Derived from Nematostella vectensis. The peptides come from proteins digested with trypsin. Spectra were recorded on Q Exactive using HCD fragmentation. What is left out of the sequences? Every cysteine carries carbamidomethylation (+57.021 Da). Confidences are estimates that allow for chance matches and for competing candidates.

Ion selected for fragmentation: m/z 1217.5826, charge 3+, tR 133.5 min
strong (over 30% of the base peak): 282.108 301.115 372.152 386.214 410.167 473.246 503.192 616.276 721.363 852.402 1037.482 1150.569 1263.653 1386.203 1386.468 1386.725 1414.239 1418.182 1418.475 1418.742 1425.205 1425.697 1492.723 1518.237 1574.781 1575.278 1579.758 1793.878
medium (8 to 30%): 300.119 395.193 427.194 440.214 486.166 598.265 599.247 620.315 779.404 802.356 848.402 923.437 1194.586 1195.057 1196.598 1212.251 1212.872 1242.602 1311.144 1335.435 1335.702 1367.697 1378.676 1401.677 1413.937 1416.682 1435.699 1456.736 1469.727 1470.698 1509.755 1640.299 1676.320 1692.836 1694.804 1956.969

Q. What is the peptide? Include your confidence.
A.
1. DGQAMLWDLNDGKHLYTLSGGDIINAMTFSPNR: very strong, 99%

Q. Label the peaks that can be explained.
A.
301.115: b3
372.152: b4
386.214: y3
473.246: y4
486.166: b5-NH3
503.192: b5
598.265: b6-H2O
599.247: b6-NH3
616.276: b6
620.315: y5
721.363: y6
802.356: b7
852.402: y7
923.437: y8
1037.482: y9
1150.569: y10
1196.598: y22 2+
1263.653: y11
1311.144: y24 2+
1378.676: y12
1416.682: y26-NH3 2+
1425.205: y26 2+
1425.697: y26 2+ M+1
1435.699: y13
1492.723: y14
1518.237: y27 2+
1574.781: y28 2+
1575.278: y28 2+ M+1
1579.758: y15
1640.299: y29 2+
1692.836: y16
1694.804: b15
1793.878: y17